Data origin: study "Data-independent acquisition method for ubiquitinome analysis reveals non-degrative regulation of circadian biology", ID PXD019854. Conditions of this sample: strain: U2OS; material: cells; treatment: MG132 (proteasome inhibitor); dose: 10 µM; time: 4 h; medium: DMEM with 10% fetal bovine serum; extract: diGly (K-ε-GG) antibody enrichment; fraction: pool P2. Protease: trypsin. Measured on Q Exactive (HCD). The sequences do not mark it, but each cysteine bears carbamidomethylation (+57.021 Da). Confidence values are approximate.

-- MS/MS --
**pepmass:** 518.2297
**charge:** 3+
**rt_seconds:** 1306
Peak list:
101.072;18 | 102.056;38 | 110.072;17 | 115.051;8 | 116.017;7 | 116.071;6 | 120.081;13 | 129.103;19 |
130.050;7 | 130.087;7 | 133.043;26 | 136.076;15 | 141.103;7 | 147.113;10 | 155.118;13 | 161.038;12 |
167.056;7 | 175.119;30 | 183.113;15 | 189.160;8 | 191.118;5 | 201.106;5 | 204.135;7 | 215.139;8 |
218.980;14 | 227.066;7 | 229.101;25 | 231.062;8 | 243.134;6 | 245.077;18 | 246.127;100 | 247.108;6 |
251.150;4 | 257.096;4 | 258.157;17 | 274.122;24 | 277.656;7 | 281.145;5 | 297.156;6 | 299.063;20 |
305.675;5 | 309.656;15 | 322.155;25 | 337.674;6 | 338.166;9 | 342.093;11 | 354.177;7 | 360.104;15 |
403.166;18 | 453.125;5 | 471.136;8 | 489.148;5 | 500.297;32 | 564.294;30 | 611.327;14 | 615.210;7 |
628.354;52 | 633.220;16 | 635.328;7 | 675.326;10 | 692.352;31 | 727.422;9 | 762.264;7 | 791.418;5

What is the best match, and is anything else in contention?
CLEDDEVQK[+114.0429]M[+15.9949]R, high

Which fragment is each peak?
ion	m/z
imm Q	101.072
imm E	102.056
a1	133.043
y1	175.119
a2	246.127
y2-CH4SO	258.157
b2	274.122
y2	322.155
y4-NH3++	338.166
EDD-H2O internal	342.093
EDD internal	360.104
b3	403.166
EDDE internal	489.148
y3-CH4SO	500.297
y3	564.294
b5-H2O	615.210
y4-CH4SO	628.354
b5	633.220
y4-NH3	675.326
y4	692.352
y5-CH4SO	727.422
b6	762.264
y5	791.418

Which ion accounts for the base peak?
Peak at m/z 246.127, assigned a2: the first 2 residues (CL), charge 1+, minus CO.

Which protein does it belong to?
Claudin-1 (CLDN1, O95832), residues 107 to 117.

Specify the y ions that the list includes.
y1, y2, y3, y4 and y5.